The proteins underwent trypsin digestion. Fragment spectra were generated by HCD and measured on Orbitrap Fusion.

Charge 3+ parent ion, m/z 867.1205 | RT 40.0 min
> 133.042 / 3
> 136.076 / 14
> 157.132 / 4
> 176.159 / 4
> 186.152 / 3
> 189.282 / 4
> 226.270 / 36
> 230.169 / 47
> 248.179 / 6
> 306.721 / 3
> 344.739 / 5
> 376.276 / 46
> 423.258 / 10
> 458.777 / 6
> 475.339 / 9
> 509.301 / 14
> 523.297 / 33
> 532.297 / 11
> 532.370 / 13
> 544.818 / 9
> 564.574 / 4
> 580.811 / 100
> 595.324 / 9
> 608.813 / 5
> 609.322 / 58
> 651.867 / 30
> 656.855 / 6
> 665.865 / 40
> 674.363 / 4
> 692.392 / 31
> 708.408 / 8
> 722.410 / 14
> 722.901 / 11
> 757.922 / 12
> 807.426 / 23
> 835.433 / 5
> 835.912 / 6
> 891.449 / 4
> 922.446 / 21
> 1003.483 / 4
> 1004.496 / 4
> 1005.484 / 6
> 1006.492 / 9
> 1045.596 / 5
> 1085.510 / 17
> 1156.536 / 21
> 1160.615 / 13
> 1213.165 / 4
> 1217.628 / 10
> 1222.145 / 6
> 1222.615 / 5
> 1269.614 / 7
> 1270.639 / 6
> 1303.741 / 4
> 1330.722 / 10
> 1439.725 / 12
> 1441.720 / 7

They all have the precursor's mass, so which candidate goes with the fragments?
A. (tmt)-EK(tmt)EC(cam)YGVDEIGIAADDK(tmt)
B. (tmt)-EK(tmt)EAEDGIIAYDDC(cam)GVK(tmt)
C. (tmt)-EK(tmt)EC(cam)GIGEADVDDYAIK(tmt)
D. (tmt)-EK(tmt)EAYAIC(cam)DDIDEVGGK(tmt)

B
The counts of b and y ions that match are 5 for A, 22 for B, 2 for C and 3 for D.

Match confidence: 99%
Explained peaks:
133.042 → imm(C(cam))
136.076 → imm(Y)
230.169 → tag ion
376.276 → y1
423.258 → b3^2
458.777 → b4^2
475.339 → y2
523.297 → b5^2
532.370 → y3
580.811 → b6^2
609.322 → b7^2
656.855 → b8-H2O^2
665.865 → b8^2
692.392 → y4
722.410 → b9^2
757.922 → b10^2
807.426 → y5
922.446 → y6
1045.596 → b5
1085.510 → y7
1156.536 → y8
1160.615 → b6
1217.628 → b7
1269.614 → y9
1330.722 → b8
1439.725 → y11